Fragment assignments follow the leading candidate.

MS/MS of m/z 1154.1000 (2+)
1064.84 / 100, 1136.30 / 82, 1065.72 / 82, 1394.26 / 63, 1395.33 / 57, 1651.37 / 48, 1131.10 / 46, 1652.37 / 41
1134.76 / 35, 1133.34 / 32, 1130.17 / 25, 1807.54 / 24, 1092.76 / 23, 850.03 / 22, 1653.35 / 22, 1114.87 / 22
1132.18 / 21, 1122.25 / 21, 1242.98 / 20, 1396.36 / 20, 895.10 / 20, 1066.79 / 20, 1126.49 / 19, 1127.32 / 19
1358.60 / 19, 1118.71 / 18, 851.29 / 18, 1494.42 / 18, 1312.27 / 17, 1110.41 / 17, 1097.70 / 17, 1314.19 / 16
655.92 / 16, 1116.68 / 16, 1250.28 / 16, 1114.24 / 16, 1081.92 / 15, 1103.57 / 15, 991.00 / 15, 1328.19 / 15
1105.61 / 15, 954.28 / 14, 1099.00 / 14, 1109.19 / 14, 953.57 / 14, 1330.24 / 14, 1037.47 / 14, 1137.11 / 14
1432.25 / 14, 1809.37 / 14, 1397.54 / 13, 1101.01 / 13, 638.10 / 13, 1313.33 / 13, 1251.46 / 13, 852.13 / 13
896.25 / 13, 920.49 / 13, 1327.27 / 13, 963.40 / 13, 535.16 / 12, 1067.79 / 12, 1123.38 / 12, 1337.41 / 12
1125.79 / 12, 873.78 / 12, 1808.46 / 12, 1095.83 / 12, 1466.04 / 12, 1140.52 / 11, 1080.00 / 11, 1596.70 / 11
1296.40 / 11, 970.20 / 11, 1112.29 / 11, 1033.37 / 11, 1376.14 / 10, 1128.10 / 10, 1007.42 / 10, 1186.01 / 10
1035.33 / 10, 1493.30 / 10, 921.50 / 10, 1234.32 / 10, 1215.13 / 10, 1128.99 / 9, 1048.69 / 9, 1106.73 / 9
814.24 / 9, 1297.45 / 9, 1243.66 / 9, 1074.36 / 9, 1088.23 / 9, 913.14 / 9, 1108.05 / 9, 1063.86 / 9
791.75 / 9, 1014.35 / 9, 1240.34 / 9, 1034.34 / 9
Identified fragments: 535.16: y5 | 850.03: y8 | 963.40: y9 | 1250.28: y12 | 1337.41: y13 | 1394.26: y14 | 1807.54: y19 | 655.92: b7 | 814.24: b9 | 913.14: b10 | 970.20: b11 | 638.10: b7-18 | 895.10: b10-18 | 896.25: b10-18 M+1 | 1251.46: y12 M+1 | 1395.33: y14 M+1 | 1808.46: y19 M+1
Sequence: EEAAVGVGTVGSSEAIMLAGLAFK
Confidence in the match: fairly high, 90%
Modified residues: none | Molecular formula: C101H167N25O34S | Theoretical neutral mass: 2306.1828 Da | Share of listed intensity explained: 18% | Backbone bonds with an ion: 9 of 23 | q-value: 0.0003 | Observed mass: 2306.185 Da

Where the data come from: Proteins were digested with trypsin. MS2 fragmentation method: CID. Low-resolution MS/MS; allow 0.5 m/z on fragment masses.